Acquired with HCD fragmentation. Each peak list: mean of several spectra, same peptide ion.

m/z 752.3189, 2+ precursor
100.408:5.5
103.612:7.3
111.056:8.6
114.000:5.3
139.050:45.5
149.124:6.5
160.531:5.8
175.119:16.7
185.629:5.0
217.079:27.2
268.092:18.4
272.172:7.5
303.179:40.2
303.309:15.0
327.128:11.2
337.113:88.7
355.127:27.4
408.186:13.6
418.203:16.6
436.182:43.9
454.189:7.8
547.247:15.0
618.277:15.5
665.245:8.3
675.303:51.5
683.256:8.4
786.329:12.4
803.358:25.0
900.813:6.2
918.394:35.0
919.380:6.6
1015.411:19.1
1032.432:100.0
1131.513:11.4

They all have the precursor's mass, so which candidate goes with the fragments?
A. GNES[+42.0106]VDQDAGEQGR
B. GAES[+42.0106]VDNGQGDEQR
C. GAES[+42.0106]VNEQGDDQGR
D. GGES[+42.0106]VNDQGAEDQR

GGES[+42.0106]VNDQGAEDQR, labeled D.

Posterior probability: 99%
Peaks accounted for: y1 (175.119), y2 (303.179), b4-H2O (355.127), y3 (418.203), b5-H2O (454.189), y4 (547.247), y5 (618.277), y6 (675.303), b7-H2O (683.256), y7-NH3 (786.329), y7 (803.358), y8 (918.394), y9-NH3 (1015.411), y9 (1032.432), y10 (1131.513)